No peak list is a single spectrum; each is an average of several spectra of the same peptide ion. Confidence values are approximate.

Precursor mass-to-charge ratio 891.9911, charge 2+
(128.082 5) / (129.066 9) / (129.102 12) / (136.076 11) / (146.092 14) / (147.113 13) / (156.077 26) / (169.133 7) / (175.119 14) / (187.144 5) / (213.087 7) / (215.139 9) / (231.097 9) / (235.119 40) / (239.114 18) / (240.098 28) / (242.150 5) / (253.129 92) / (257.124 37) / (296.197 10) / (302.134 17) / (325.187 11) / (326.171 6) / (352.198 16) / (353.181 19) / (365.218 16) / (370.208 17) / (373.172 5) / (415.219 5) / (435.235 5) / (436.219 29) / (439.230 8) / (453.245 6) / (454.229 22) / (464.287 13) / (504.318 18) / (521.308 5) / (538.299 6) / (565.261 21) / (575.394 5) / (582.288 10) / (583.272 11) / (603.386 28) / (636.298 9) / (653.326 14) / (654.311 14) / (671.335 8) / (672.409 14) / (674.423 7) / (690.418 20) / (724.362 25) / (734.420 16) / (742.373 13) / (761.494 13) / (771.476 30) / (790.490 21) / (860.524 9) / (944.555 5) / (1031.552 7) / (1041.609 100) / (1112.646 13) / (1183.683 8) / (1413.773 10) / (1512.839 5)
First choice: QQLTEAAPPLPVVSVPH
Estimated confidence: very strong
Calculated monoisotopic mass: 1781.9676 Da
Intensity explained: 70%
Source protein: Anthranilate synthase component 1 (trpE, P00895)
Protein positions: 217-233
Species: Escherichia coli
Labelled peaks:
y1	156.077
internal LT-CO	187.144
internal TE-H2O	213.087
internal LT	215.139
internal TE	231.097
y2-H2O	235.119
b2-H2O	239.114
b2-NH3	240.098
internal QL	242.150
y2	253.129
b2	257.124
internal PVV	296.197
internal TEA	302.134
y3	352.198
b3-NH3	353.181
b3	370.208
internal TEAA	373.172
internal LTEA	415.219
y4	439.230
b4-H2O	453.245
b4-NH3	454.229
internal PPLPV	504.318
y10²⁺	521.308
y5	538.299
b5-H2O	582.288
b5-NH3	583.272
internal PPLPVV	603.386
b6-H2O	653.326
b6-NH3	654.311
b6	671.335
b7-H2O	724.362
y7	734.420
b7	742.373
y9	944.555
b10-H2O	1031.552
y10	1041.609
y11	1112.646
y12	1183.683
y14	1413.773
b15-H2O	1512.839

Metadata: Material from Escherichia coli was analysed. The technique used to fragment the peptides was HCD.